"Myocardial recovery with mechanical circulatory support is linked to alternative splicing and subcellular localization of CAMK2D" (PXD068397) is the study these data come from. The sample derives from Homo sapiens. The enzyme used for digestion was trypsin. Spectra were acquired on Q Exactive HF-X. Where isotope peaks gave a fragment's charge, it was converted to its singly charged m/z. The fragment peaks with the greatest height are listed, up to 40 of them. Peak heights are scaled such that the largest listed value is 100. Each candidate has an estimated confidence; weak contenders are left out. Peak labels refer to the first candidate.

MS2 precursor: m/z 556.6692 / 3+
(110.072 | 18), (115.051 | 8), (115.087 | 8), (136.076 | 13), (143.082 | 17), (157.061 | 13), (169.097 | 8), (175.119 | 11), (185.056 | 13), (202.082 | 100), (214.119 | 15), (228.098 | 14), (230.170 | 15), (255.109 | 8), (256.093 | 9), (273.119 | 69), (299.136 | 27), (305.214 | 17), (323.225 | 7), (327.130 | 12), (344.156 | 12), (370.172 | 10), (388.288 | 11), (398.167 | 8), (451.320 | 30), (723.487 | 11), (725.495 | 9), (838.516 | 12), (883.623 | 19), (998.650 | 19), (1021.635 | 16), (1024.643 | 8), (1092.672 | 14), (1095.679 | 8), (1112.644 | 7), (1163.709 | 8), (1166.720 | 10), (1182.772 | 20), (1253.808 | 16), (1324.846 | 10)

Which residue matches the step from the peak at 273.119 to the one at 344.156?
Peak-to-peak difference 71.037; matches alanine (A), residue mass 71.037.

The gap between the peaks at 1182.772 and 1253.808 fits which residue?
A difference of 71.036 is observed; it matches alanine (A), residue mass 71.037.

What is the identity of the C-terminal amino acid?
K = lysine.

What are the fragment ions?
- y1, 451.320
- y2, 883.623
- y3, 998.650
- y5, 1182.772
- y6, 1253.808
- y7, 1324.846
- b2, 202.082
- b3, 273.119
- b4, 344.156
- b2-NH3, 185.056
- b3-H2O, 255.109
- b3-NH3, 256.093
- b4-NH3, 327.130
- b5-NH3, 398.167
- internal AA-CO, 115.087
- internal AA, 143.082
- internal AAA, 214.119
- cleaved tag, 305.214

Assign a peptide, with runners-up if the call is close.
SNAAAAALDK[TMTpro]K[TMTpro] - almost certain, 99%

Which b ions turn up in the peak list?
b2, b3 and b4.